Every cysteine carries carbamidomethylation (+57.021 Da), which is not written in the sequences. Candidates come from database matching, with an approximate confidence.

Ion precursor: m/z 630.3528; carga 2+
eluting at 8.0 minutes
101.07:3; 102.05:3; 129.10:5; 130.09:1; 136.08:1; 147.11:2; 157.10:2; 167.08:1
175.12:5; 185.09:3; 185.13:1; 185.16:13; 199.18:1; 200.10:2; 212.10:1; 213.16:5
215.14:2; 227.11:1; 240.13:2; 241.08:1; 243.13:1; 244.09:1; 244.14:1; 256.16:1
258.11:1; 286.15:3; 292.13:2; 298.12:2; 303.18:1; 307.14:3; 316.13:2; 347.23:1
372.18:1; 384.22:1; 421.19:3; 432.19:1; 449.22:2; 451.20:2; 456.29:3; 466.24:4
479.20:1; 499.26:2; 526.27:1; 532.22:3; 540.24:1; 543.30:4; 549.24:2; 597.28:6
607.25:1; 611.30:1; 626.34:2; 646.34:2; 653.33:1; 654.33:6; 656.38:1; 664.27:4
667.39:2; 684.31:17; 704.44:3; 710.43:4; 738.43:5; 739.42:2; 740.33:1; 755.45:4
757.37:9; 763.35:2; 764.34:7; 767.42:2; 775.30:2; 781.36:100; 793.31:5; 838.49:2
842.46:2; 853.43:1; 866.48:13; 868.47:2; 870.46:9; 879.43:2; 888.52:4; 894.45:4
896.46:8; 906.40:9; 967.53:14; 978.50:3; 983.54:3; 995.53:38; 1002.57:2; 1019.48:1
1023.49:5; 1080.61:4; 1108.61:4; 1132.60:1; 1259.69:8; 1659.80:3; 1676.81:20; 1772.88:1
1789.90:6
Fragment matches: {"E immonium": 102.05, "y1-H2O": 129.10, "y1-NH3": 130.09, "y1": 147.11, "b2-H2O": 240.13, "y3": 347.23, "b3": 372.18, "b6": 653.33, "y6": 704.44, "y8": 888.52, "b8-NH3": 896.46, "y9": 1002.57}
What it could be:
  KENPSPLFSIK: 0.90
Molecular formula: C58H94N14O17; Intensity explained: 7%; Neutral mass: 1258.691 Da; Residues whose order the peaks leave open: K1-E2, P4-S5, L7-F8, S9-I10

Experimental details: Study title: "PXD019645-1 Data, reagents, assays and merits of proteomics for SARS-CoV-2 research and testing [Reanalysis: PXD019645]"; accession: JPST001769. Cleaved with trypsin. The peptides were measured on Orbitrap Fusion Lumos.